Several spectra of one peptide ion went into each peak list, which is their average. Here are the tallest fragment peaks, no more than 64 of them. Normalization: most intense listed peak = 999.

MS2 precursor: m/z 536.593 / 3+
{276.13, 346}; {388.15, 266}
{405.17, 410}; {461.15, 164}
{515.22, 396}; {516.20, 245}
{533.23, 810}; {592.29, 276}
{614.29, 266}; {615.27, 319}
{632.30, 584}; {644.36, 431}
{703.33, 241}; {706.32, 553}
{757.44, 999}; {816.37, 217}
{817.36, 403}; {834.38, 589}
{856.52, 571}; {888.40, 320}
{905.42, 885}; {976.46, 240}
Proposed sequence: QEFQVAAQNC[Carbamidomethyl]WVK
Probability correct: 99%
Modifications: carbamidomethylation on C10
Formula: C71H106N20O21S
Calculated mass: 1606.7562 Da
Cleavages seen: 7 of 12
Residues the ladder does not order: Q1-F3, C10-K13
Labelled peaks:
internal FQ	276.13
b3-NH3+	388.15
b3+	405.17
internal NC[Carbamidomethyl]W	461.15
b4-H2O+	515.22
b4-NH3+	516.20
b4+	533.23
y4+	592.29
b5-H2O+	614.29
b5-NH3+	615.27
b5+	632.30
b6+	703.33
y5+	706.32
y6-NH3+	817.36
y6+	834.38
y7-NH3+	888.40
y7+	905.42
y8+	976.46

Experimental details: The sample was taken from Zea mays. The method of fragmentation was CID.